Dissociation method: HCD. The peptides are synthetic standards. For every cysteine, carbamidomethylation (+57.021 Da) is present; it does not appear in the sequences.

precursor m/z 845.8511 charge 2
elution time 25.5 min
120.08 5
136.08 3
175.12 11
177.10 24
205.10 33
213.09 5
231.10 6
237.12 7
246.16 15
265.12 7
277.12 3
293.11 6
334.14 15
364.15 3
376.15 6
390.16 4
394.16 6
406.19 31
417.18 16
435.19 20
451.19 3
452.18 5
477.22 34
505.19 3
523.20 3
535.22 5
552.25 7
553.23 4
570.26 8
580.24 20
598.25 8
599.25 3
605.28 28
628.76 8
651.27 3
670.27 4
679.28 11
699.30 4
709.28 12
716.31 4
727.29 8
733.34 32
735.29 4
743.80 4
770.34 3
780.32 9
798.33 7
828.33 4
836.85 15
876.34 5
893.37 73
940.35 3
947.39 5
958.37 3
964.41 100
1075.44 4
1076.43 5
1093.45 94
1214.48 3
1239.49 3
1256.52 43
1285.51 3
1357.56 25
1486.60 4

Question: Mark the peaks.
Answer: immonium F (120.08); immonium Y (136.08); y1 (175.12); a2 (177.10); b2 (205.10); int. ET-H2O (213.09); int. ET (231.10); int. TY-CO (237.12); y2 (246.16); int. TY (265.12); int. FE (277.12); int. YE (293.11); b3 (334.14); int. YEA (364.15); int. ETY-H2O (376.15); int. ETY (394.16); y3 (406.19); b4-H2O (417.18); b4 (435.19); y4 (477.22); int. ETYE (523.20); a5 (570.26); b5-H2O (580.24); b5 (598.25); y5 (605.28); y10(2+) (628.76); y11-H2O(2+) (670.27); y11(2+) (679.28); a6 (699.30); b6-H2O (709.28); y6-NH3 (716.31); b6 (727.29); y6 (733.34); y12-NH3(2+) (735.29); y12(2+) (743.80); a7 (770.34); b7-H2O (780.32); b7 (798.33); prec-H2O(2+) (836.85); y7-NH3 (876.34); y7 (893.37); b8-H2O (940.35); y8-NH3 (947.39); y8 (964.41); y9-H2O (1075.44); y9-NH3 (1076.43); y9 (1093.45); b10 (1214.48); y10-NH3 (1239.49); y10 (1256.52); b11 (1285.51); y11 (1357.56); y12 (1486.60)

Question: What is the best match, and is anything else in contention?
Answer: GFETYEACQQACAR (0.99)

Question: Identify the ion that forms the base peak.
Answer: The signal at m/z 964.41 corresponds to y8, namely the last 8 residues (ACQQACAR), charge 1+.

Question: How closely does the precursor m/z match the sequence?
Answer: The calculated m/z equals 845.8510; accordingly, the error equals +0.1 ppm.

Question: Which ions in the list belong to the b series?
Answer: b2, b3, b4, b5, b6, b7, b10 and b11.

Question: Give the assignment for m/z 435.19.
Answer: That's b4 at m/z 435.19, in other words the first 4 residues (GFET), charge 1+.